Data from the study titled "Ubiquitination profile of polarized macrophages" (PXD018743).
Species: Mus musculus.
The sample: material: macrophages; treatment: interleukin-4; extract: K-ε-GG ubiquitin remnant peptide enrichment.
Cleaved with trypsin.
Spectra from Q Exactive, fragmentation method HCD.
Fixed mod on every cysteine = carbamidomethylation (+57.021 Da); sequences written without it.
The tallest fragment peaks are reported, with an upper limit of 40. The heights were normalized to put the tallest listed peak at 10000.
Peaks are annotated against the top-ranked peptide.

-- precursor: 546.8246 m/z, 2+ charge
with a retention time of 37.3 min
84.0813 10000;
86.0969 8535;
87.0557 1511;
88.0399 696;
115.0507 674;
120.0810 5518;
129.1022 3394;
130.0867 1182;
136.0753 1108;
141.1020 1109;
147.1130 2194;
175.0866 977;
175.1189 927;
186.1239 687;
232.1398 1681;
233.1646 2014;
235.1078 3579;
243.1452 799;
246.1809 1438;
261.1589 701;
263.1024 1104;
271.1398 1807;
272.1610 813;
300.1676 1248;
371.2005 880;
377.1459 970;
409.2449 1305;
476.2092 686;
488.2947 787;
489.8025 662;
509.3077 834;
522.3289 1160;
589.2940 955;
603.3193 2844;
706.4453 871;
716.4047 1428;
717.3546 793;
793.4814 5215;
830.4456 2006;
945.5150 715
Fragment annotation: y1 +K 147.1130, y2 +V 246.1809, y3 +Y 409.2449, y4 +L 522.3289, y6 +AI 706.4453, y7 +S 793.4814, b2 +GK[GG] 300.1676, y1-H2O 129.1022, y1-NH3 130.0867, y8-H2O²⁺ 509.3077, b7-NH3 830.4456, SAI internal 272.1610, K-NH3 immonium 84.0813, L/I immonium 86.0969, Y immonium 136.0753
Best match: GK[GG]SAILYVK
Conf.: 0.99
Chemical formula: C50H85N13O14; Theoretical neutral mass: 1091.6339 Da; Precursor error: +0.7 ppm; Share of listed intensity explained: 54%; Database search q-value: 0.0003; Source protein: Integrin alpha-V (Itgav, P43406); Measured neutral mass: 1091.635 Da; Order taken from the database: G1-K2, A4-I5